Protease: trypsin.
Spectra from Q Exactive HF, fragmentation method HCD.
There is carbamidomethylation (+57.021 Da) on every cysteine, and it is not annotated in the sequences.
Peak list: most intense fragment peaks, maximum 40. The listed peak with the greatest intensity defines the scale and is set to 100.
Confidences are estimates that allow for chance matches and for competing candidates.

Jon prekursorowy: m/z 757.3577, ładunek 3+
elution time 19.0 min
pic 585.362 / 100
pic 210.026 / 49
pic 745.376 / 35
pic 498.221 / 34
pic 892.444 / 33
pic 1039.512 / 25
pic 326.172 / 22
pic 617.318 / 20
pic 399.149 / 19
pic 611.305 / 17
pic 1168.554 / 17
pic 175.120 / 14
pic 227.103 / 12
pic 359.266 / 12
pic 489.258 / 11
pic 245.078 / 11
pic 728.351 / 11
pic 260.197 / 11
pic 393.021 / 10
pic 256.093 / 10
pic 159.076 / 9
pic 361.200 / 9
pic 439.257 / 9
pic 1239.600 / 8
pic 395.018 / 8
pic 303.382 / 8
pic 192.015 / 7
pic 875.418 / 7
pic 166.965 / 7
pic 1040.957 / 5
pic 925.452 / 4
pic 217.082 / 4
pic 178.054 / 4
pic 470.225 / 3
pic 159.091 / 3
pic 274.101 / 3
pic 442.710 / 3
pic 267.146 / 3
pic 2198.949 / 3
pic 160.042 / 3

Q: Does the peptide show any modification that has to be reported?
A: None.

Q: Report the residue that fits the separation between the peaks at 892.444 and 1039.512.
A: The interval measures 147.068 and matches phenylalanine (F), residue mass 147.068.

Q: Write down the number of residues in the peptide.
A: Number of residues: 18.

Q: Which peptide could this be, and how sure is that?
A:
#1 GTDEKDKQEAEFFQQQWR	99%

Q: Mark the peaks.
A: 745.376 = y5 | 892.444 = y6 | 1039.512 = y7 | 617.318 = y4 | 1168.554 = y8 | 175.120 = y1 | 489.258 = y3 | 245.078 = int(DE) | 728.351 = y5-NH3 | 256.093 = b3-H2O | 159.076 = b2 | 361.200 = y2 | 1239.600 = y9 | 875.418 = y6-NH3 | 925.452 = y14-H2O(2+) | 217.082 = int(TD) | 159.091 = immonium W | 274.101 = b3 | 442.710 = b8-H2O(2+)